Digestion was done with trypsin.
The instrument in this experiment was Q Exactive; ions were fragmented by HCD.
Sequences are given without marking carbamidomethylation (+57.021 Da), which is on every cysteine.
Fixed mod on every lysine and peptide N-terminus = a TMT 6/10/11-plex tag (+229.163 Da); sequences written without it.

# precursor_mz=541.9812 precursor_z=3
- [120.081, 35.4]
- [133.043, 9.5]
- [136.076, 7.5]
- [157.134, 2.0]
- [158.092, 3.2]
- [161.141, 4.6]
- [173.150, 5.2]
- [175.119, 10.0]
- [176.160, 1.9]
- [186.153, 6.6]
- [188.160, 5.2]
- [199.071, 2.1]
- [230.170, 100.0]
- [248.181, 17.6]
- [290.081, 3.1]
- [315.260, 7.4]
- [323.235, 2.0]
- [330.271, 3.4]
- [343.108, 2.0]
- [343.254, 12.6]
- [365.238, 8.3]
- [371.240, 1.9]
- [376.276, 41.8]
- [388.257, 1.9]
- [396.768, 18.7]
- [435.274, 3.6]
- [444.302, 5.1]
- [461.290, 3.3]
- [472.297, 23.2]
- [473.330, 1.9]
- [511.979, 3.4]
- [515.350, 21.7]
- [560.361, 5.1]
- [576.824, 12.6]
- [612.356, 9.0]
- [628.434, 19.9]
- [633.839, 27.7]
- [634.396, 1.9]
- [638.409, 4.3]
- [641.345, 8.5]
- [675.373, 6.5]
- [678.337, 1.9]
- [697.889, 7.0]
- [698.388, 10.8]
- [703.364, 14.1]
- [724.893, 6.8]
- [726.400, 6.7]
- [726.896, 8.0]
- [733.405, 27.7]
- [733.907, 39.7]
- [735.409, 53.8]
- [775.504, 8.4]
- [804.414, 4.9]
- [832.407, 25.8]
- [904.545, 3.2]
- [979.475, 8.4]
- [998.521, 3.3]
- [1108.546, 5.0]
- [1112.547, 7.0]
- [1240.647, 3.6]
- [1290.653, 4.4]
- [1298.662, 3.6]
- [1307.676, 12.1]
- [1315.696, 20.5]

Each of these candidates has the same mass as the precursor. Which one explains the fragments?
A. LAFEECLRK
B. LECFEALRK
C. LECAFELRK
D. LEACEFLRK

D, that is, LEACEFLRK. Matched ions (b and y): 5 for A, 7 for B, 9 for C and 11 for D.

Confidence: 99%
Peak assignments: y1 +K at 376.276; y3 2+ +LR at 323.235; y4 2+ +F at 396.768; y5 2+ +E at 461.290; y7 2+ +AC at 576.824; y8 2+ +E at 641.345; b1 +L at 343.254; b2 +E at 472.297; b4 +AC at 703.364; b5 +E at 832.407; b6 +F at 979.475; y2-NH3 at 515.350; y3-NH3 at 628.434; y4-NH3 at 775.504; y4-NH3 2+ at 388.257; y5-NH3 at 904.545; a1 at 315.260; a2 at 444.302; a4 at 675.373; a5 at 804.414; imm F at 120.081; imm C(cam) at 133.043; tag ion at 230.170